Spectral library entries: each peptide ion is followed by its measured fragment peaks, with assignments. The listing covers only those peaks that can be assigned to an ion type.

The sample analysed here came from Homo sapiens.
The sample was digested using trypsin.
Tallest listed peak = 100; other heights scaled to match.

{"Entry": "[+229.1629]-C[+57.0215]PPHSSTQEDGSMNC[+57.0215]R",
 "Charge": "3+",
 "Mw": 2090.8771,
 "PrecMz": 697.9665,
 "msms": [[110.07, 22.14, "imm H"], [175.12, 6.19, "y1"], [230.11, 3.91, "int TQ"], [230.17, 5.11, "tag ion"], [318.12, 4.19, "y2-17"], [361.19, 5.04, "b4(2+)"], [362.21, 11.32, "a1"], [390.20, 100.00, "b1"], [404.70, 10.22, "b5(2+)"], [449.19, 3.90, "y3"], [487.25, 18.31, "b2"], [580.23, 4.44, "y4"], [721.36, 5.12, "b4"], [724.29, 45.87, "y6"], [839.32, 10.86, "y7"], [968.35, 15.42, "y8"], [1079.39, 5.54, "y9-17"], [1284.48, 3.88, "y11"]]}
Chance of being right: 99%

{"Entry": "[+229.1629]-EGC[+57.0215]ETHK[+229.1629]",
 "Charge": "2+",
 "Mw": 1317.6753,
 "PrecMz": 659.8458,
 "msms": [[110.07, 10.36, "imm H"], [230.17, 100.00, "tag ion"], [359.21, 21.15, "b1"], [376.28, 56.20, "y1"], [513.34, 17.03, "y2"], [614.38, 14.93, "y3"], [677.31, 11.90, "a4"], [705.31, 14.84, "b4"], [806.35, 19.68, "b5"], [943.42, 11.44, "b6"], [960.48, 12.82, "y6"]]}
Chance of being right: 98%

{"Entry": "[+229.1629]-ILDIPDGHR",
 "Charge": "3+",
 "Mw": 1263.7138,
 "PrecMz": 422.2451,
 "msms": [[110.07, 13.61, "imm H"], [112.09, 5.77, "imm R-17"], [175.12, 38.75, "y1"], [230.17, 26.76, "tag ion"], [315.26, 8.44, "a1"], [343.25, 12.42, "b1"], [369.20, 41.85, "y3"], [456.34, 10.03, "b2"], [484.23, 9.50, "y4"], [571.37, 100.00, "b3"], [581.28, 30.15, "y5"]]}
Chance of being right: 99%